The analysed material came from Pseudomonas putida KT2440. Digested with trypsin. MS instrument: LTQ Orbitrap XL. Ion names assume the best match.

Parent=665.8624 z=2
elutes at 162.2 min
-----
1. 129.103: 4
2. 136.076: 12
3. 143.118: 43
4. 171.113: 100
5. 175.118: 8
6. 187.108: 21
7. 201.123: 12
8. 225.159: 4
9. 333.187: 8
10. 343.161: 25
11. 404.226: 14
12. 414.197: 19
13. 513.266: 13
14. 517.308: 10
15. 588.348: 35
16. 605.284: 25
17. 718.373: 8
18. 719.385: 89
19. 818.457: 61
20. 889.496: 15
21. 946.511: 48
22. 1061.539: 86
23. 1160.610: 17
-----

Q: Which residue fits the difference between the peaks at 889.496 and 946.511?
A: With a residue mass of 57.021, glycine (G) matches the gap of 57.015.

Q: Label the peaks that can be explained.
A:
a2+: 143.118
b2+: 171.113
y1+: 175.118
y3+: 333.187
int(AVDG): 343.161
y4+: 404.226
b6+: 513.266
y5+: 517.308
y6+: 588.348
y7+: 719.385
y8+: 818.457
y9+: 889.496
y10+: 946.511
y11+: 1061.539
y12+: 1160.610

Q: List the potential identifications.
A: VAVDGAVMALASAR, probability 0.99